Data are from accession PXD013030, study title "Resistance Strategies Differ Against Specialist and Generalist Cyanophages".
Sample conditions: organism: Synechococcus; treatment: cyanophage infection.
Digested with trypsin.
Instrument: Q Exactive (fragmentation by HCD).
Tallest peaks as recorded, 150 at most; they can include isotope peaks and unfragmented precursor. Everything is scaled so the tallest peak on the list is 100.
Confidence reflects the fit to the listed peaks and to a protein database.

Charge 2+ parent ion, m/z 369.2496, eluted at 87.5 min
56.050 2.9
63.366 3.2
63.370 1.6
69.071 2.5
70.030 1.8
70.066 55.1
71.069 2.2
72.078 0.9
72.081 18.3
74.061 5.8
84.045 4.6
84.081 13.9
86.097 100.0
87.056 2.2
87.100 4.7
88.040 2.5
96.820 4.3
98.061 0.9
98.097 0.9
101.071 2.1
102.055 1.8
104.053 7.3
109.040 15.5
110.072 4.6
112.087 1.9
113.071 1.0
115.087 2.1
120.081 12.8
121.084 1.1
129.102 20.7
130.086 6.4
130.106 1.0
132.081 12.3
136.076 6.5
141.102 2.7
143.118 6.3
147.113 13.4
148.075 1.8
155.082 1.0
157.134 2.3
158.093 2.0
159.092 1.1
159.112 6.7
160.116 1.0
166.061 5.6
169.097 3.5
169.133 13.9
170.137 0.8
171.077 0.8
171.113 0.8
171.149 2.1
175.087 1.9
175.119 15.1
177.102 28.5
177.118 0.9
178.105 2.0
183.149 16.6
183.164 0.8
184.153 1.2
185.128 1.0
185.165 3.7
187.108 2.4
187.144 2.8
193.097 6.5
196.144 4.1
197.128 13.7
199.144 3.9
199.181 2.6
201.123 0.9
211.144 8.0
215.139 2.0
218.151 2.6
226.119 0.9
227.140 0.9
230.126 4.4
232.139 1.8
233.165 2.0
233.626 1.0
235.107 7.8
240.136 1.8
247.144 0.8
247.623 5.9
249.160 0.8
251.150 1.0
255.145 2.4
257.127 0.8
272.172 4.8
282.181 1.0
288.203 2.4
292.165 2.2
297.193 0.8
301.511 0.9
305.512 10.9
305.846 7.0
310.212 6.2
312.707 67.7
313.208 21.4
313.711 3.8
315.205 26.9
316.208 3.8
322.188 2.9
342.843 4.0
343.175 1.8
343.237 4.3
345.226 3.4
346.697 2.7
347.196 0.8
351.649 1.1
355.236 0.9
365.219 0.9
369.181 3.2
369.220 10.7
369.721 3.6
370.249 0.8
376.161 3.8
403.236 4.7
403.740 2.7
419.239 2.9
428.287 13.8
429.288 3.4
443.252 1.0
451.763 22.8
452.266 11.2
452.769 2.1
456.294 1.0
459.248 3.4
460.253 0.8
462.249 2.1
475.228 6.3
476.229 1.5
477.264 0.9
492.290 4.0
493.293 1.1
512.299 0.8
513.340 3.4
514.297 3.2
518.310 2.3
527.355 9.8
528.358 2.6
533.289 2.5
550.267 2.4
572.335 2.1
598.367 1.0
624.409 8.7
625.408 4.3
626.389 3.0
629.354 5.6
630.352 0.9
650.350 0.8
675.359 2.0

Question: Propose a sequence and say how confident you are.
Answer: LPVLPAK (confidence 0.99)

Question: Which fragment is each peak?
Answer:
147.11  y1
218.15  y2
315.21  y3
428.29  y4
527.36  y5
624.41  y6
312.71  y6^2
211.14  b2
310.21  b3
129.10  y1-18
130.09  y1-17
201.12  y2-17
297.19  y3-18
183.15  a2
141.10  internal PA-28
169.10  internal PA
169.13  internal PV-28
197.13  internal PV
282.18  internal LPA
70.07  imm(P)
72.08  imm(V)
84.08  imm(K-17)
86.10  imm(L/I)
71.07  imm(P) 13C
87.10  imm(L/I) 13C
130.11  y1-18 13C
170.14  internal PV-28 13C
184.15  a2 13C
313.21  y6^2 13C
313.71  y6^2 13C2
316.21  y3 13C
429.29  y4 13C
528.36  y5 13C
625.41  y6 13C

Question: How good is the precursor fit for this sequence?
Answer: With a calculated m/z of 369.2496, the error comes to -0.1 ppm.

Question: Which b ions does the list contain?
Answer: b2 and b3.